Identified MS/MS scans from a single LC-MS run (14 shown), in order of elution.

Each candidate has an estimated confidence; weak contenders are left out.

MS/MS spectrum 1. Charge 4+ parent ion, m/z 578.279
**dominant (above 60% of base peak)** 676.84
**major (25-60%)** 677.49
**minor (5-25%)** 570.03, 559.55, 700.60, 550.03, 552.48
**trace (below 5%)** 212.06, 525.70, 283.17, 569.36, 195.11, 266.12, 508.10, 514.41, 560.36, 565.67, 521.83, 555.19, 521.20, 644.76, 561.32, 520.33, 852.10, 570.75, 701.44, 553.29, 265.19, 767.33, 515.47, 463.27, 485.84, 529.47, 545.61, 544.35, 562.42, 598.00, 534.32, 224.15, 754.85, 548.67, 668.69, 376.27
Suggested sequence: NPAPARPAEGGAGSRGDSAAGSSGGR
Conf.: good, 90%
Runners-up: none
Mods: none | Formula: C90H148N36O36 | Protein's organism: Mycobacterium tuberculosis | Neutral mass: 2309.087 Da
Labelled peaks:
520.33,y6
676.84,y23³⁺
700.60,y24³⁺
212.06,b2
283.17,b3
195.11,b2-NH3
266.12,b3-NH3

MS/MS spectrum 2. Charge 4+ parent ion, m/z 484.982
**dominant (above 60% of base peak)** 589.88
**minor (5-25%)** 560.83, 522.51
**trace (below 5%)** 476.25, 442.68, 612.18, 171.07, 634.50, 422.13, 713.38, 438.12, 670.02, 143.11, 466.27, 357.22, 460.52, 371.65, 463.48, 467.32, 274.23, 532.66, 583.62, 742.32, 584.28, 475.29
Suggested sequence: GISDDADAQAHPDRLEAR
Conf.: good, 90%
Runners-up: none
Mods: none | Formula: C78H125N27O31 | Protein's organism: Mycobacterium tuberculosis | Neutral mass: 1935.899 Da
Labelled peaks:
422.13,y11³⁺
522.51,y14³⁺
560.83,y15³⁺
171.07,b2
589.88,b12²⁺ or y16³⁺

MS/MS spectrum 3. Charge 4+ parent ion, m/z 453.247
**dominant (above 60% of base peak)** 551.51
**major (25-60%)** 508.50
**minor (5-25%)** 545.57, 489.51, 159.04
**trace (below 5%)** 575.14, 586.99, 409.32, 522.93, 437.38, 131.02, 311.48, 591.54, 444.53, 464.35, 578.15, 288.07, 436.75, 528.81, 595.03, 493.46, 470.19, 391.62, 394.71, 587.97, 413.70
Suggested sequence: SAEGGARPVIASIHPYGK
Conf.: good, 90%
Runners-up: none
Mods: none | Formula: C80H128N24O24 | Protein's organism: Mycobacterium tuberculosis | Neutral mass: 1808.959 Da
Labelled peaks:
489.51,y14³⁺
508.50,y15³⁺
551.51,y16³⁺
575.14,y17³⁺
159.04,b2
545.57,y16-H2O³⁺

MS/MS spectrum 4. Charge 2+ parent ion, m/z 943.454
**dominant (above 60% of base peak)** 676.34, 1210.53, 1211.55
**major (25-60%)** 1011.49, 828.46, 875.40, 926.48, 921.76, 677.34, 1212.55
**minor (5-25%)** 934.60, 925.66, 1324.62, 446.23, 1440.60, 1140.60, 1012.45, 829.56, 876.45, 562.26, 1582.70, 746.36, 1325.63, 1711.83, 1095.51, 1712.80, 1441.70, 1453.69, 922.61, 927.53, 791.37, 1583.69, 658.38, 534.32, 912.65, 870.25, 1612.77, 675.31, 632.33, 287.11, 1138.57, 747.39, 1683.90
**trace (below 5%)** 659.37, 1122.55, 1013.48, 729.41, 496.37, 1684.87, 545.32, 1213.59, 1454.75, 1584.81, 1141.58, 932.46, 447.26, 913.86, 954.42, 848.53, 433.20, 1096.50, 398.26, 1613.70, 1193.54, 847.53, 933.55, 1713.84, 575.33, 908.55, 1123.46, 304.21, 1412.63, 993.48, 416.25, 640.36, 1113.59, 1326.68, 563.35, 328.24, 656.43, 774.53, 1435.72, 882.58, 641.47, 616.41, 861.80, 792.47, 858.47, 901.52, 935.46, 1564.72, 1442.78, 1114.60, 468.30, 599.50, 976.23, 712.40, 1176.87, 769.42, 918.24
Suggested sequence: FREEIAEGYDTETAVR
Conf.: firm, 99%
Runners-up: none
Mods: none | Formula: C81H124N22O30 | Protein's organism: Mycobacterium tuberculosis | Neutral mass: 1884.893 Da
Labelled peaks:
446.23,y4
575.33,y5
676.34,y6
791.37,y7
954.42,y8
1011.49,y9
1140.60,y10
1211.55,y11
1324.62,y12
1453.69,y13
1582.70,y14
304.21,b2
433.20,b3
562.26,b4
675.31,b5
746.36,b6
875.40,b7
932.46,b8
1095.51,b9
1210.53,b10
1440.60,b12
1612.77,b14
1711.83,b15
328.24,y3-NH3
993.48,y9-H2O
1122.55,y10-H2O
1435.72,y13-H2O
1564.72,y14-H2O
287.11,b2-NH3
416.25,b3-NH3
545.32,b4-NH3
729.41,b6-NH3
858.47,b7-NH3
534.32,a4
1412.63,a12
934.60,precursor-H2O²⁺
447.26,y4 iso1
563.35,b4 iso1
677.34,y6 iso1
747.39,b6 iso1
792.47,y7 iso1
876.45,b7 iso1
1012.45,y9 iso1
1096.50,b9 iso1
1141.58,y10 iso1
1212.55,y11 iso1
1325.63,y12 iso1
1441.70,b12 iso1
1454.75,y13 iso1
1583.69,y14 iso1
1613.70,b14 iso1
1712.80,b15 iso1

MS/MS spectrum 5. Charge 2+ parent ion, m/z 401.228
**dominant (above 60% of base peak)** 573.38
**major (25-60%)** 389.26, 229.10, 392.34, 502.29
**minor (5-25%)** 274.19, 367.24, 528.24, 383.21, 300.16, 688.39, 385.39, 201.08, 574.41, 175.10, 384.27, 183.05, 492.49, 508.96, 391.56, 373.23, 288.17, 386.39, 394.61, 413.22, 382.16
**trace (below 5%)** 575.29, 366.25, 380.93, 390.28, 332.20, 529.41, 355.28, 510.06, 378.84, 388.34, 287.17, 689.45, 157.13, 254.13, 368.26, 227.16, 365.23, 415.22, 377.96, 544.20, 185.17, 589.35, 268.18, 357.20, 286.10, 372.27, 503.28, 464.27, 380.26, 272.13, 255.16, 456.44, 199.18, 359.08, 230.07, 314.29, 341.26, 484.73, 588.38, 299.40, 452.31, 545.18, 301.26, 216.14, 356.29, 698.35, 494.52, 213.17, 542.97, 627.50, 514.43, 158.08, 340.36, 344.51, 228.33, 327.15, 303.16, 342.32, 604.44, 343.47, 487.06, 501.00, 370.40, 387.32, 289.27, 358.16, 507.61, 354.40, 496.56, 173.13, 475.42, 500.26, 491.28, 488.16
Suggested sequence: LDALDVR
Conf.: firm, 99%
Runners-up: none
Mods: none | Formula: C34H60N10O12 | Neutral mass: 800.441 Da
Labelled peaks:
175.10,y1
274.19,y2
389.26,y3
502.29,y4
573.38,y5
688.39,y6
229.10,b2
300.16,b3
413.22,b4
528.24,b5
157.13,y1-H2O
201.08,a2
272.13,a3
392.34,precursor-H2O²⁺
390.28,y3 iso1
503.28,y4 iso1
529.41,b5 iso1
574.41,y5 iso1
689.45,y6 iso1

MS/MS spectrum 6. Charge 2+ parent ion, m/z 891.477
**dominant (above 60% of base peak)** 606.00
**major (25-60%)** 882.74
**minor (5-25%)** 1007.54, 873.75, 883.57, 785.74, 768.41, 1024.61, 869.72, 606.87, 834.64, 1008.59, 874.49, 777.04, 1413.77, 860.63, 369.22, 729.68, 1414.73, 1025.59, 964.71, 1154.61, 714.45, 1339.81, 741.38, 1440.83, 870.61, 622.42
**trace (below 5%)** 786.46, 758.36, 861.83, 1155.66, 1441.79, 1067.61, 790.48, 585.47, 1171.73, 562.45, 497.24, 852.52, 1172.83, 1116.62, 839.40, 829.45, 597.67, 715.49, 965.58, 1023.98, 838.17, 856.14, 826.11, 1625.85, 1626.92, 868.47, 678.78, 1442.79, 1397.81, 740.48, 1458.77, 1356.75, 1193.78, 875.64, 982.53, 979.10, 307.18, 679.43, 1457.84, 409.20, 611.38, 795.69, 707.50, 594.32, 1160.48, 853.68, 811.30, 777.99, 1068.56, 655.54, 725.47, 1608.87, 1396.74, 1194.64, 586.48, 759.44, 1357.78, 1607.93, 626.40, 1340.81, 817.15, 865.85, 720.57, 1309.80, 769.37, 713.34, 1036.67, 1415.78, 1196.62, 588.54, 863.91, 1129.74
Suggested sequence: NPLTGQFPAAYPRPPR
Conf.: firm, 99%
Runners-up: none
Mods: none | Formula: C82H124N24O21 | Neutral mass: 1780.939 Da
Labelled peaks:
369.22,y3
622.42,y5
1024.61,y9
1171.73,y10
1356.75,y12
1457.84,y13
834.64,y15²⁺
611.38,b6
758.36,b7
1160.48,b11
1413.77,b13
1607.93,b15
768.41,y6-NH3
1007.54,y9-NH3
1154.61,y10-NH3
1339.81,y12-NH3
1440.83,y13-NH3
777.04,y14-H2O²⁺
307.18,b3-H2O
409.20,b4-NH3
594.32,b6-NH3
740.48,b7-H2O
741.38,b7-NH3
1396.74,b13-NH3
785.74,y6 or y14²⁺
882.74,precursor-H2O²⁺
759.44,b7 iso1
769.37,y6-NH3 iso1
1008.59,y9-NH3 iso1
1025.59,y9 iso1
1155.66,y10-NH3 iso1
1172.83,y10 iso1
1340.81,y12-NH3 iso1
1357.78,y12 iso1
1414.73,b13 iso1
1441.79,y13-NH3 iso1
1458.77,y13 iso1
1608.87,b15 iso1

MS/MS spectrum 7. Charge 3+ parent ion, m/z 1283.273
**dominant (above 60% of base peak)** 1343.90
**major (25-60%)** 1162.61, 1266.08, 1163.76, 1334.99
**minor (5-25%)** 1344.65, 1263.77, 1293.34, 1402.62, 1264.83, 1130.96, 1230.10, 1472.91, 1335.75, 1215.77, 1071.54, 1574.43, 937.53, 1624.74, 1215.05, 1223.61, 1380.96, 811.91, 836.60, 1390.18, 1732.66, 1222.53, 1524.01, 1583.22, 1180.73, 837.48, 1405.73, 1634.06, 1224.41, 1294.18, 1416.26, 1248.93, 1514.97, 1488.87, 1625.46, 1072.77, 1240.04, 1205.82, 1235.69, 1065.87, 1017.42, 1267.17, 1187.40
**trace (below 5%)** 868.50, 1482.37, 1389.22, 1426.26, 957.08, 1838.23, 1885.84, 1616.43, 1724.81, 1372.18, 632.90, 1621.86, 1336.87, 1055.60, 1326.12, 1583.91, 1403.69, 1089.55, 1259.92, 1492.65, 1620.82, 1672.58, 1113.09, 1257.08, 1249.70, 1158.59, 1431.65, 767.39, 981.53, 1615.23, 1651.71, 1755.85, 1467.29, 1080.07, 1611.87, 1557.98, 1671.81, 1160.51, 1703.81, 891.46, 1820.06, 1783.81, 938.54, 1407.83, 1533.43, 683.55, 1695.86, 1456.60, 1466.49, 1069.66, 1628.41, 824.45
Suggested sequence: (ac)-TEPAAATTTNASDEPATGAEQAVDTAATPQTPEPQPIR
Conf.: good, 90%
Runners-up: none
Mods: acetylation on the N-terminus | Formula: C160H255N45O65 | Neutral mass: 3846.797 Da
Labelled peaks:
836.60,y7
937.53,y8
1162.61,y10
1263.77,y11
1405.73,y13
1621.86,y15
1223.61,y24²⁺
1389.22,y27²⁺
1071.54,b11
1158.59,b12
1402.62,b14
1671.81,b17
1293.34,b27²⁺
1343.90,b28²⁺
1488.87,y14-H2O
1472.91,y29-H2O²⁺
767.39,b8-H2O
1215.05,y24-NH3²⁺ or y24-H2O²⁺
1624.74,y32-NH3²⁺ or y32-H2O²⁺
938.54,y8 iso1
1163.76,y10 iso1
1264.83,y11 iso1
1403.69,b14 iso1

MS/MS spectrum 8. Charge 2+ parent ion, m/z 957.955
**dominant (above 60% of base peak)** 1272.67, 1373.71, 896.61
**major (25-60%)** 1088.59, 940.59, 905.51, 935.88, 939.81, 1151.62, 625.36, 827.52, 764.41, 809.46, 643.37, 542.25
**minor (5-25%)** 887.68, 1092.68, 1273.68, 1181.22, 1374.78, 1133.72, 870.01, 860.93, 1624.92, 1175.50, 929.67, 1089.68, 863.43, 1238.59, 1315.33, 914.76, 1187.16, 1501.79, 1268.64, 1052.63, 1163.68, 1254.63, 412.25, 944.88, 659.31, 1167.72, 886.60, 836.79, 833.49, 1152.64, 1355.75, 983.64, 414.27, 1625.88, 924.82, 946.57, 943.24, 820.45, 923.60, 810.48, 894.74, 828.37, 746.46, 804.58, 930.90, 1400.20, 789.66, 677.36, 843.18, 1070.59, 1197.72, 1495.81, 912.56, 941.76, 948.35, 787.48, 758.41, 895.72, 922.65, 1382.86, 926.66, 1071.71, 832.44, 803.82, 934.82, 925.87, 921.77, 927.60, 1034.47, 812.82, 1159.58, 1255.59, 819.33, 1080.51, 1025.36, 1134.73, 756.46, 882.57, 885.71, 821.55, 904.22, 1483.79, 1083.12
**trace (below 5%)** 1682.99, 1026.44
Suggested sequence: GADGLQTPSPGAVSGSLEGGAS
Conf.: firm, 99%
Runners-up: none
Mods: none | Formula: C78H127N23O33 | Protein's organism: Mycobacterium tuberculosis | Neutral mass: 1913.895 Da
Labelled peaks:
677.36,y8
764.41,y9
863.43,y10
1088.59,y13
1175.50,y14
1272.67,y15
1373.71,y16
1501.79,y17
414.27,b5
542.25,b6
643.37,b7
827.52,b9
1052.63,b12
1151.62,b13
1238.59,b14
1382.86,b16
1495.81,b17
1624.92,b18
659.31,y8-H2O
746.46,y9-H2O
1070.59,y13-H2O
1254.63,y15-H2O
1355.75,y16-H2O
1483.79,y17-H2O
625.36,b7-H2O
809.46,b9-H2O
1034.47,b12-H2O
1133.72,b13-H2O
896.61,a10
828.37,b9 iso1
1071.71,y13-H2O iso1
1089.68,y13 iso1
1152.64,b13 iso1
1255.59,y15-H2O iso1
1273.68,y15 iso1
1374.78,y16 iso1
1625.88,b18 iso1

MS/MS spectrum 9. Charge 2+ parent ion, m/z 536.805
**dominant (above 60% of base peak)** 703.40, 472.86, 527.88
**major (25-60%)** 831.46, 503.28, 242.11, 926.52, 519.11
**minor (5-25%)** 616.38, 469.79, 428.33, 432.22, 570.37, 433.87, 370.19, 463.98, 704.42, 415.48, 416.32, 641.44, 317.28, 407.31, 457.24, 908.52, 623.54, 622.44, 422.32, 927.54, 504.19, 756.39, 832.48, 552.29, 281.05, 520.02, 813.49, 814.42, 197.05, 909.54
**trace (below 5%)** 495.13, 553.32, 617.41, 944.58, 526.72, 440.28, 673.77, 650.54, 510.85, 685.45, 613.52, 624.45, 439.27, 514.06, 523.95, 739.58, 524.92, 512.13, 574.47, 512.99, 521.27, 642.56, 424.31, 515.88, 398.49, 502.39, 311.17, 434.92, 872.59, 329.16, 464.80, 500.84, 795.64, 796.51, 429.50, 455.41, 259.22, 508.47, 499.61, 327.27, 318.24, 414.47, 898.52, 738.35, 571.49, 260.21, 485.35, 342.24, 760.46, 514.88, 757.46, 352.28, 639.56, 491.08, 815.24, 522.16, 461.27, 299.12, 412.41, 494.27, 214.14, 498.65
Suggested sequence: GALQSLADGIK
Conf.: firm, 99%
Runners-up: none
Mods: none | Formula: C46H81N13O16 | Protein's organism: Mycobacterium tuberculosis | Neutral mass: 1071.595 Da
Labelled peaks:
317.28,y3
432.22,y4
503.28,y5
616.38,y6
703.40,y7
831.46,y8
944.58,y9
472.86,y9²⁺
242.11,b3
370.19,b4
457.24,b5
570.37,b6
641.44,b7
756.39,b8
926.52,b10
685.45,y7-H2O
407.31,y8-H2O²⁺
439.27,b5-H2O
440.28,b5-NH3
552.29,b6-H2O
908.52,b10-H2O
527.88,precursor-H2O²⁺
504.19,y5 iso1
571.49,b6 iso1
617.41,y6 iso1
642.56,b7 iso1
704.42,y7 iso1
757.46,b8 iso1
832.48,y8 iso1

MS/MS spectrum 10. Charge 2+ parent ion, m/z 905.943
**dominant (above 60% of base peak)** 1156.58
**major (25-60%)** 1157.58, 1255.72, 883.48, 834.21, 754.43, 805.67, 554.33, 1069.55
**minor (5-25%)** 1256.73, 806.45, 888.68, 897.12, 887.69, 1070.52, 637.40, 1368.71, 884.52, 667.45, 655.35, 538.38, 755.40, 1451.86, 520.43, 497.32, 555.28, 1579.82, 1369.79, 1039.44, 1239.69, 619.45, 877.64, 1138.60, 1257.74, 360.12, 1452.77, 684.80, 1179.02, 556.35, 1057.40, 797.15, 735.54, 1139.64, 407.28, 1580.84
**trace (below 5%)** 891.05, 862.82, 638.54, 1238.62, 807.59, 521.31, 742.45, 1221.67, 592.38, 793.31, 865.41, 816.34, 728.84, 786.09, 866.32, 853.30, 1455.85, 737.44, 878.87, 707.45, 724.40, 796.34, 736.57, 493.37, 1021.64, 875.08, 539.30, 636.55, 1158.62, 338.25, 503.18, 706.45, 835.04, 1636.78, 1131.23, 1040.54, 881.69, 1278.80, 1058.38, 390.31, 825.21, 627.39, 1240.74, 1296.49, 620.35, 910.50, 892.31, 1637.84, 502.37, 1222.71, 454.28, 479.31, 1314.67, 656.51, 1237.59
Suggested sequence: SGGPGSLVSWESLGHQGR
Conf.: firm, 99%
Runners-up: none
Mods: none | Formula: C77H119N25O26 | Neutral mass: 1809.871 Da
Labelled peaks:
497.32,y4
554.33,y5
667.45,y6
754.43,y7
883.48,y8
1069.55,y9
1156.58,y10
1255.72,y11
1368.71,y12
1455.85,y13
805.67,y15²⁺
834.21,y16²⁺
556.35,b7
655.35,b8
742.45,b9
1314.67,b14
1451.86,b15
1579.82,b16
1636.78,b17
479.31,y4-H2O
737.44,y7-NH3
1138.60,y10-H2O
1237.59,y11-H2O
1238.62,y11-NH3
338.25,b5-H2O
538.38,b7-H2O
637.40,b8-H2O
724.40,b9-H2O
910.50,b10-H2O
1039.44,b11-H2O
1239.69,b13-H2O
627.39,a8
897.12,precursor-H2O²⁺
555.28,y5 iso1
638.54,b8-H2O iso1
656.51,b8 iso1
755.40,y7 iso1
884.52,y8 iso1
1040.54,b11-H2O iso1
1070.52,y9 iso1
1157.58,y10 iso1
1240.74,b13-H2O iso1
1256.73,y11 iso1
1369.79,y12 iso1
1452.77,b15 iso1
1580.84,b16 iso1
1637.84,b17 iso1

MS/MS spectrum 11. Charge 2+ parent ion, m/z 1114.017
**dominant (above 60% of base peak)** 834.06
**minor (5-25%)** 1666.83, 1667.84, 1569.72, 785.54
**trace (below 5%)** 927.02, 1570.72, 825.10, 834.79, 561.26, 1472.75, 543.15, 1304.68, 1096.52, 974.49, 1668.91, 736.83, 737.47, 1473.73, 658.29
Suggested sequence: SADTWPPPATTQSYYLSADR
Conf.: good, 90%
Runners-up: none
Mods: none | Formula: C99H143N25O34 | Protein's organism: Mycobacterium tuberculosis | Neutral mass: 2226.019 Da
Labelled peaks:
974.49,y8
1304.68,y11
1472.75,y13
1569.72,y14
785.54,y14²⁺
1666.83,y15
834.06,y15²⁺
927.02,y16²⁺
658.29,b6
825.10,y15-H2O²⁺
543.15,b5-H2O
1473.73,y13 iso1
1570.72,y14 iso1
1667.84,y15 iso1

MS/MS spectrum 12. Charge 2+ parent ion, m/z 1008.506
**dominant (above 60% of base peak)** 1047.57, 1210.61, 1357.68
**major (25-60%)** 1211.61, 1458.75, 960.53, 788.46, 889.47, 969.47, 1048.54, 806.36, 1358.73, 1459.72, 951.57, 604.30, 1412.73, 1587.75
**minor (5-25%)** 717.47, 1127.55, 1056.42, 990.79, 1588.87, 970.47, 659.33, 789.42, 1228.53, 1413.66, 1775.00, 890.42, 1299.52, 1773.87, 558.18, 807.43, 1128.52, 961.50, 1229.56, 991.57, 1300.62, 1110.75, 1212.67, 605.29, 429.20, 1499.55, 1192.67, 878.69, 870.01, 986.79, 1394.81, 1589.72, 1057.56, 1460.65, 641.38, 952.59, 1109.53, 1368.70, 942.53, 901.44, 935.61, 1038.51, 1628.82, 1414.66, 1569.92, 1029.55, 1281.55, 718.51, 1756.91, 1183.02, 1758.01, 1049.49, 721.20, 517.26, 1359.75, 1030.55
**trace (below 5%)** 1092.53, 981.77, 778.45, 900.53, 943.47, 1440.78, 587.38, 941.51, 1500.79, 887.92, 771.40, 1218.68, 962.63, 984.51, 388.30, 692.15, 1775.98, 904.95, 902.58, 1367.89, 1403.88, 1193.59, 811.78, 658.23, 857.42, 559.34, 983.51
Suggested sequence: GGKWETFYSATALSEQLK
Conf.: firm, 99%
Runners-up: none
Mods: none | Formula: C92H138N22O29 | Neutral mass: 2014.997 Da
Labelled peaks:
388.30,y3
517.26,y4
604.30,y5
717.47,y6
788.46,y7
889.47,y8
960.53,y9
1047.57,y10
1210.61,y11
1357.68,y12
1458.75,y13
1587.75,y14
1773.87,y15
951.57,y16²⁺
429.20,b4
558.18,b5
659.33,b6
806.36,b7
969.47,b8
1056.42,b9
1127.55,b10
1228.53,b11
1299.52,b12
1412.73,b13
1628.82,b15
587.38,y5-NH3
771.40,y7-NH3
942.53,y9-H2O
1029.55,y10-H2O
1192.67,y11-H2O
1440.78,y13-H2O
641.38,b6-H2O
1038.51,b9-H2O
1109.53,b10-H2O
1281.55,b12-H2O
1394.81,b13-H2O
778.45,a7
941.51,a8
559.34,b5 iso1
605.29,y5 iso1
718.51,y6 iso1
807.43,b7 iso1
890.42,y8 iso1
961.50,y9 iso1
970.47,b8 iso1
1048.54,y10 iso1
1057.56,b9 iso1
1128.52,b10 iso1
1211.61,y11 iso1
1229.56,b11 iso1
1300.62,b12 iso1
1358.73,y12 iso1
1413.66,b13 iso1
1459.72,y13 iso1
1588.87,y14 iso1
1775.00,y15 iso1

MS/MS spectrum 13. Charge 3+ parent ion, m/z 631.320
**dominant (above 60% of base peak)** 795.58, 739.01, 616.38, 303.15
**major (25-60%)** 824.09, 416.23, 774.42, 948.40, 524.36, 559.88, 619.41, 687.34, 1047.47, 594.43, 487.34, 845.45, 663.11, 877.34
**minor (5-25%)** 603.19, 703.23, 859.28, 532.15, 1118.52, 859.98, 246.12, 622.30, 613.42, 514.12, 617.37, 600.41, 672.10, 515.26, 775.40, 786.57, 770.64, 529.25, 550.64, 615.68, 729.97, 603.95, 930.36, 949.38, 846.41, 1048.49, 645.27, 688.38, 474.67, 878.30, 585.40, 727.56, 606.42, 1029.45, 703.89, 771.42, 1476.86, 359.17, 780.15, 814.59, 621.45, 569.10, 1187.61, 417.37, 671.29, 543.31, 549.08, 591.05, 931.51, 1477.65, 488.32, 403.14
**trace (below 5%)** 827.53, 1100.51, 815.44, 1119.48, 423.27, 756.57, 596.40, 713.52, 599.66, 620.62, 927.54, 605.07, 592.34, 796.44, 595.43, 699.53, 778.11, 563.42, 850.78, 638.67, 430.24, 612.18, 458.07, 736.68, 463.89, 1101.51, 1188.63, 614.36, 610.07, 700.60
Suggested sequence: EGFSEIDVAVASAEAIGAR
Conf.: firm, 99%
Runners-up: none
Mods: none | Formula: C81H130N22O30 | Protein's organism: Mycobacterium tuberculosis | Neutral mass: 1890.938 Da
Labelled peaks:
246.12,y2
303.15,y3
416.23,y4
487.34,y5
616.38,y6
687.34,y7
774.42,y8
845.45,y9
423.27,y9²⁺
615.68,y13²⁺
672.10,y14²⁺
877.34,b8
948.40,b9
474.67,b9²⁺
1047.47,b10
524.36,b10²⁺
1118.52,b11
559.88,b11²⁺
603.19,b12²⁺
703.23,b14²⁺
739.01,b15²⁺
795.58,b16²⁺
824.09,b17²⁺
606.42,y13-H2O²⁺
727.56,y15-H2O²⁺
403.14,b4-H2O
532.15,b5-H2O
645.27,b6-H2O
930.36,b9-H2O
1029.45,b10-H2O
1100.51,b11-H2O
1187.61,b12-H2O
594.43,b12-H2O²⁺
729.97,b15-H2O²⁺
786.57,b16-H2O²⁺
859.28,b8-H2O or b18²⁺
417.37,y4 iso1
488.32,y5 iso1
617.37,y6 iso1
688.38,y7 iso1
775.40,y8 iso1
846.41,y9 iso1
878.30,b8 iso1
931.51,b9-H2O iso1
949.38,b9 iso1
1048.49,b10 iso1
1101.51,b11-H2O iso1
1119.48,b11 iso1
1188.63,b12-H2O iso1

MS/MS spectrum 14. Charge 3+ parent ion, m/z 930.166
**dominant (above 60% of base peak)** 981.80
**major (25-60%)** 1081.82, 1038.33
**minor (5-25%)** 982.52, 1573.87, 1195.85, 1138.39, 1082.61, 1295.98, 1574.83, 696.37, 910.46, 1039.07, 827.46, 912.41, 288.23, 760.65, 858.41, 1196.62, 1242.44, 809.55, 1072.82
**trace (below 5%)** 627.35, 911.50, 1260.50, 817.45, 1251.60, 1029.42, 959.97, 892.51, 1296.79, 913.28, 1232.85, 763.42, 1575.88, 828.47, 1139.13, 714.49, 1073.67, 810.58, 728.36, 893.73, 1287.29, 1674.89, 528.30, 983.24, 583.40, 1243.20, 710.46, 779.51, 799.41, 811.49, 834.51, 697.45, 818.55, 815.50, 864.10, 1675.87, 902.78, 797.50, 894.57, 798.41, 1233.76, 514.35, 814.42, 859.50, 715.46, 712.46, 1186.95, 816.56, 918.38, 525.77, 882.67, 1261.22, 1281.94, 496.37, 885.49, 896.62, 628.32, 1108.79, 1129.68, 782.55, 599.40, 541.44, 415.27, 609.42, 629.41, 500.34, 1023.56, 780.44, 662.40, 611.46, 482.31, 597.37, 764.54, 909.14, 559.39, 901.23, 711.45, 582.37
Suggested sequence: VVAEDLSLTPEDWIAVTPPRVPDLR
Conf.: firm, 99%
Runners-up: none
Mods: none | Formula: C126H202N32O39 | Protein's organism: Mycobacterium tuberculosis | Neutral mass: 2787.476 Da
Labelled peaks:
288.23,y2
760.65,y13²⁺
981.80,y17²⁺
1038.33,y18²⁺
1081.82,y19²⁺
1138.39,y20²⁺
1195.85,y21²⁺
1260.50,y22²⁺
1295.98,y23²⁺
627.35,b6
714.49,b7
827.46,b8
728.36,b13²⁺
696.37,b7-H2O
910.46,b9-H2O
959.97,b18-H2O²⁺
628.32,b6 iso1
697.45,b7-H2O iso1
828.47,b8 iso1
911.50,b9-H2O iso1

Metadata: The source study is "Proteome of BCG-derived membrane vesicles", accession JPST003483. Species sampled: Mycobacterium tuberculosis variant bovis BCG. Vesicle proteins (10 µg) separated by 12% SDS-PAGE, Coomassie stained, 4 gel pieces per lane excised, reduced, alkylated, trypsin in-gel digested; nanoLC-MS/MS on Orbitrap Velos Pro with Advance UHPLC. Sample conditions: strain: BCG; material: membrane vesicles; extract: SDS-PAGE in-gel tryptic digest. Protein cleavage by trypsin. Acquisition instrument: LTQ Orbitrap Velos Pro. The fragment scans are low resolution (about ±0.5 m/z).